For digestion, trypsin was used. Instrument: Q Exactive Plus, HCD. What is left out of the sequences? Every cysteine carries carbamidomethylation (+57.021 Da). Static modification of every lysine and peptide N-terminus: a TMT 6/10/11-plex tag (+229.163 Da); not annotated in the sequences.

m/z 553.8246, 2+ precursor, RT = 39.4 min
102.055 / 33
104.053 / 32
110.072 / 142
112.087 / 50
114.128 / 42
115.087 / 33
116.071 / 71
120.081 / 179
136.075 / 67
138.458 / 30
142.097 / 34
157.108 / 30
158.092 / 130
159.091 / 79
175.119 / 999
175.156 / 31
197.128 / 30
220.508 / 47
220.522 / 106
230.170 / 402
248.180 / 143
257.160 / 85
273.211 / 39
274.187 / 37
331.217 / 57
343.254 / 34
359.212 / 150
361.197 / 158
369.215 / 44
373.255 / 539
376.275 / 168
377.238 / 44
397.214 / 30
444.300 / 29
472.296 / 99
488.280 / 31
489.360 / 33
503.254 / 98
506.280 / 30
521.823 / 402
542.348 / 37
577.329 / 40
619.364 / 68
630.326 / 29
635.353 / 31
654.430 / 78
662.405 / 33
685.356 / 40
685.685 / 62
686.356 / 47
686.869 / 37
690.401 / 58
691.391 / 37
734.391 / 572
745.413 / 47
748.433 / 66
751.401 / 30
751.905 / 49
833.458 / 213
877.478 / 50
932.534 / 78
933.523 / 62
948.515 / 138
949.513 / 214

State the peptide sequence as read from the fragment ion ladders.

The precursor appears at m/z 553.8246 with charge 2+; its neutral mass is 1105.635 Da.

y series, C-terminal end first, starting from the mass of water plus a proton (19.018):
y1 175.119: +156.101 = R
y2 274.187: +99.068 = V
y3 373.255: +99.068 = V
y4 488.280: +115.025 = D
y5 635.353: +147.073 = F
y6 748.433: +113.080 = L/I
MH+ exceeds the last y ion by 358.21, corresponding to E with the terminal +229.16

b ions: N-terminus first, starting mass one proton (1.007):
b1 359.212: +358.205 = E with the terminal +229.16
b2 472.296: +113.084 = L/I
b3 619.364: +147.068 = F
b4 734.391: +115.027 = D
b5 833.458: +99.067 = V
b6 932.534: +99.076 = V
MH+ less water exceeds the last b ion by 156.10, corresponding to R

The spectrum is assigned to EIFDVVR, calculated mass 1105.633 Da. Telling L from I takes more than these masses.

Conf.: 99%
Annotation: y1+ at 175.12 | b4+ at 734.39 | y3+ at 373.26 | tag ion at 230.17 | b5+ at 833.46 | Imm-F at 120.08 | b1+ at 359.21 | y1-NH3+ at 158.09 | b2+ at 472.30 | y2-NH3+ at 257.16 | b6+ at 932.53 | b3+ at 619.36 | y6+ at 748.43 | a1+ at 331.22 | Imm-R-NH3 at 112.09 | y2+ at 274.19 | Imm-E at 102.06 | y4+ at 488.28 | y5+ at 635.35 | y1-H2O+ at 157.11 | a2+ at 444.30